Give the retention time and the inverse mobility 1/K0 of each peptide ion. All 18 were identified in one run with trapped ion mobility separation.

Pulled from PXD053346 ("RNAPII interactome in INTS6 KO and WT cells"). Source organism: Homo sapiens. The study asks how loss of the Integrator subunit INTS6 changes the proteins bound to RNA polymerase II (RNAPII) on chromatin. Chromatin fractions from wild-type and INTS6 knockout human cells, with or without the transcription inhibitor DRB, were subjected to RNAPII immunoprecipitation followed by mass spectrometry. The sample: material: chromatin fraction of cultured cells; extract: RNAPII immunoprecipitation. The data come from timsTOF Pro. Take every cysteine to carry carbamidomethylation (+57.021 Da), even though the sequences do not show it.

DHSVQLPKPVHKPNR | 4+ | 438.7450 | 9.3 min | 0.772
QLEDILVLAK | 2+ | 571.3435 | 34.1 min | 0.877
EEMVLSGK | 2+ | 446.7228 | 14.0 min | 0.805
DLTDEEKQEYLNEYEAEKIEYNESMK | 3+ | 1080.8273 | 27.3 min | 1.050
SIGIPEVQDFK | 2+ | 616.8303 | 29.6 min | 0.899
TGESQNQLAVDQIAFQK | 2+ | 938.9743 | 26.4 min | 1.087
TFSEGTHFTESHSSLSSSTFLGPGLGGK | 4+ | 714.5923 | 26.3 min | 0.956
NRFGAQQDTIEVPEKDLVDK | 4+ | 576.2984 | 21.0 min | 0.849
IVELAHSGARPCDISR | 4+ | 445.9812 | 14.1 min | 0.807
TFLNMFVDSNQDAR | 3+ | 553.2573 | 35.3 min | 0.802
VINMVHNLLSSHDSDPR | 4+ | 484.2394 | 23.8 min | 0.815
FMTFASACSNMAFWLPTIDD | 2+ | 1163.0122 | 42.9 min | 1.249
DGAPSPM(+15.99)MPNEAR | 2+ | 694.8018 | 14.9 min | 0.954
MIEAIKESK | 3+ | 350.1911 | 10.9 min | 0.715
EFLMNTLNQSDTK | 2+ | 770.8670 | 26.2 min | 1.013
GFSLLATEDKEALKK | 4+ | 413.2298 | 21.0 min | 0.719
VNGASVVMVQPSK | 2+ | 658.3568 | 17.9 min | 0.932
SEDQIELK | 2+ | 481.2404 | 14.5 min | 0.801